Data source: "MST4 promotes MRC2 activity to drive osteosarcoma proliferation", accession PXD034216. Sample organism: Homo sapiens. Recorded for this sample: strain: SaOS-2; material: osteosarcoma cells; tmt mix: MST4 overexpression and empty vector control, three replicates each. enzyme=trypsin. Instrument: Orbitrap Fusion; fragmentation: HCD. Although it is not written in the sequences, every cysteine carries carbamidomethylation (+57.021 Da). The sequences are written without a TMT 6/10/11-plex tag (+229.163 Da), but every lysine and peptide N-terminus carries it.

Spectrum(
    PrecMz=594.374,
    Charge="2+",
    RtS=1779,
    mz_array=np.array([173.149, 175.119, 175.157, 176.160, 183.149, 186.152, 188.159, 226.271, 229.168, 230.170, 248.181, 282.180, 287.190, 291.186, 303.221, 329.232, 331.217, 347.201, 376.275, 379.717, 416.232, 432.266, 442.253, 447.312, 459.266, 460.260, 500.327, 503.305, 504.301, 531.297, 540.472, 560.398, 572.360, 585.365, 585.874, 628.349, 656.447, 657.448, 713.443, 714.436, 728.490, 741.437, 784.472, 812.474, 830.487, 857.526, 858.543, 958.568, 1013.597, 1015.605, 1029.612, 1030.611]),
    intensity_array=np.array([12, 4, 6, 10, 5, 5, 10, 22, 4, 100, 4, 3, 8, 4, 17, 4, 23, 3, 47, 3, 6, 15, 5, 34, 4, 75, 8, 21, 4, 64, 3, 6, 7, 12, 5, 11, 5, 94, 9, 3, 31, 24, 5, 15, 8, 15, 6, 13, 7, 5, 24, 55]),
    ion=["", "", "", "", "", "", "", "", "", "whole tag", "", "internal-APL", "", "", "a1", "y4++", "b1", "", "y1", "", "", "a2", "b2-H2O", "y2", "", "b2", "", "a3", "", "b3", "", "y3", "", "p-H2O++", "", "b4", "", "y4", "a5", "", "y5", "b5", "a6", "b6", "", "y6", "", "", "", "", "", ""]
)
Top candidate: TEAPLAK
Estimated confidence: high, 99%
Elemental formula: C48[13C]8H96N10[15N]2O15
Theoretical neutral mass: 1186.7327 Da
Matched intensity: 71%
Bond coverage: 6 of 6
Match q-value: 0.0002
Taxon: Homo sapiens
Order taken from the database: none